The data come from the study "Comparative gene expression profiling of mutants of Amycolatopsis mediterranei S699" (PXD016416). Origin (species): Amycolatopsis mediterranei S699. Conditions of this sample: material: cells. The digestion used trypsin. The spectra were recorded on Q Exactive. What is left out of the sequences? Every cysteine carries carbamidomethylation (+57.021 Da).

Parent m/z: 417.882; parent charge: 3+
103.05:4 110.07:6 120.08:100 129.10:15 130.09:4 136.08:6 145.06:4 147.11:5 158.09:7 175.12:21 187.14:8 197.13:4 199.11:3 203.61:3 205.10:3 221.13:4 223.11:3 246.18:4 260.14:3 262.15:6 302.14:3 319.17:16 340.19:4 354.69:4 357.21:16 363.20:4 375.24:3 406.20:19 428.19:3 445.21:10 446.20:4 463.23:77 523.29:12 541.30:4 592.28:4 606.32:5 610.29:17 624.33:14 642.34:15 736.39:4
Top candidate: KLDPSTFGSGSR, 0.99
Modified residues: none; Chemical formula: C53H86N16O19; Monoisotopic mass: 1250.6255 Da; Cleavages seen: 8 of 11; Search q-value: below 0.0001; Protein match: Cell division protein FtsZ (ftsZ, A0A9R0NVP3); Location: 321-332; Order taken from the database: K1-D3, P4-S5
Annotation:
103.05 4 ?
110.07 6 ?
120.08 100 imm. F
129.10 15 ?
130.09 4 ?
136.08 6 ?
145.06 4 GS internal
147.11 5 ?
158.09 7 y1-NH3
175.12 21 y1
187.14 8 ?
197.13 4 ?
199.11 3 ?
203.61 3 y4++
205.10 3 FG internal
221.13 4 ?
223.11 3 y5-H2O++
246.18 4 ?
260.14 3 ?
262.15 6 y2
302.14 3 y3-NH3
319.17 16 y3
340.19 4 b3-NH3
354.69 4 ?
357.21 16 b3
363.20 4 ?
375.24 3 ?
406.20 19 y4
428.19 3 ?
445.21 10 y5-H2O
446.20 4 y5-NH3
463.23 77 y5
523.29 12 b5-H2O
541.30 4 b5
592.28 4 y6-H2O
606.32 5 ?
610.29 17 y6
624.33 14 b6-H2O
642.34 15 b6
736.39 4 ?